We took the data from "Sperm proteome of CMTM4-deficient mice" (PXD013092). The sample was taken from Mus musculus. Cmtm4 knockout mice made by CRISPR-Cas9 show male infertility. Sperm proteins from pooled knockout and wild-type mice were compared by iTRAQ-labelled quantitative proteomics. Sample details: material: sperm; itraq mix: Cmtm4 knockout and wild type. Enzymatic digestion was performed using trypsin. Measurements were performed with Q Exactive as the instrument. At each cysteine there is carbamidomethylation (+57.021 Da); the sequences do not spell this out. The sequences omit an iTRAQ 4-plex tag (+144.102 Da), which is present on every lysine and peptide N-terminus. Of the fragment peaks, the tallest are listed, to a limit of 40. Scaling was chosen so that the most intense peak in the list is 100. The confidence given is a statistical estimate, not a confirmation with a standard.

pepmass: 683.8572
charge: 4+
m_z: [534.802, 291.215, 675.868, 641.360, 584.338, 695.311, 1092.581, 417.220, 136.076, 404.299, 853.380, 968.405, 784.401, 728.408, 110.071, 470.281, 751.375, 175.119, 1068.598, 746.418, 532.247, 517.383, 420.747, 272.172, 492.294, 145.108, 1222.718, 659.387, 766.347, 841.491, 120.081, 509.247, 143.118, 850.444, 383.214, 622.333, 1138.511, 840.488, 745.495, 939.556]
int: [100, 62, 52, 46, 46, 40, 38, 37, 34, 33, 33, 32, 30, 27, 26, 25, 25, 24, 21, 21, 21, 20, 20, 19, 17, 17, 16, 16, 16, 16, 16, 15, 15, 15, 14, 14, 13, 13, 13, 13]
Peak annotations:
136.08,imm Y
145.11,whole tag
175.12,y1
417.22,y3
420.75,b4 2+
470.28,b5 2+
532.25,y4
534.80,b6 2+
584.34,b7 2+
641.36,b8 2+
675.87,b9-H2O 2+
695.31,y5
766.35,y6
840.49,b4
853.38,y7
939.56,b5
968.41,y8
1068.60,b6
1092.58,b17-NH3 2+
1138.51,y10
Peptide call: KYPYVEVNSILGIDSAYDQNR - 99%
Modifications: only the fixed ones; Molecular formula: C117[13C]6H190N30[15N]2O38; Precursor error: -2.3 ppm; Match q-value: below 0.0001; From protein: UDP-glucose:glycoprotein glucosyltransferase 1 (Uggt1, Q6P5E4); Taxon: Mus musculus; Neutral mass: 2731.400 Da